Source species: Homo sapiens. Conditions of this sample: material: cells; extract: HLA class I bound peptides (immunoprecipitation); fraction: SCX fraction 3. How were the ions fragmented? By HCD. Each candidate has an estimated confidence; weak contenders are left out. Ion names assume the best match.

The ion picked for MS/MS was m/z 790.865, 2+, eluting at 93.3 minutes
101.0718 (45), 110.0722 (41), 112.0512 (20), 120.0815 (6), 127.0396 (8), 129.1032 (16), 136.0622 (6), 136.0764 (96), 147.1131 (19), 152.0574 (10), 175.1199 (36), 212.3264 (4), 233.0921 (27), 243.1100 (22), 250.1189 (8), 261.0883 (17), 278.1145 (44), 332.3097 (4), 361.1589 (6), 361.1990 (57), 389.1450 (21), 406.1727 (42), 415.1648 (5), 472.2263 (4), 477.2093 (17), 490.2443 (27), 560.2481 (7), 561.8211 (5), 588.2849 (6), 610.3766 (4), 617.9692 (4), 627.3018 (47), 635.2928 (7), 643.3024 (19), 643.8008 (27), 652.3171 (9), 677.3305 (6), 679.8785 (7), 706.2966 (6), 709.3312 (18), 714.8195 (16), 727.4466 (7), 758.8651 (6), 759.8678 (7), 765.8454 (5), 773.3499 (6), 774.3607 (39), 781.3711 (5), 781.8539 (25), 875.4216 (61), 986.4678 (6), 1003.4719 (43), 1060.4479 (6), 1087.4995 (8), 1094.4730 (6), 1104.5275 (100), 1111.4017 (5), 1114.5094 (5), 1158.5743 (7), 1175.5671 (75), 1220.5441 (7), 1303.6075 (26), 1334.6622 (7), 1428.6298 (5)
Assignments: 175.12: y1; 361.20: y2; 490.24: y3; 627.30: y4; 774.36: y5; 875.42: y6; 1003.47: y7; 1104.53: y8; 1175.57: y9; 588.28: y9²⁺; 1303.61: y10; 652.32: y10²⁺; 709.33: y11²⁺; 278.11: b2; 406.17: b3; 477.21: b4; 1220.54: b10; 1087.50: y8-NH3; 643.30: y10-H2O²⁺; 643.80: y10-NH3²⁺; 261.09: b2-NH3; 389.15: b3-NH3; 560.25: b5-H2O; 250.12: a2; 781.85: prec-H2O²⁺; 243.11: int(NQ); 101.07: Imm-Q; 110.07: Imm-H; 120.08: Imm-F; 136.08: Imm-Y
Assignment: YNQATQTFHQ(deam)WR
Match probability: 99%
Next best: none close
Chemical formula: C71H97N21O21
Theoretical neutral mass: 1579.7168 Da
Intensity explained: 79%
Cleavages seen: 11 of 11
Protein's organism: Homo sapiens
Precursor neutral mass: 1579.715 Da
Order not shown by the fragments: none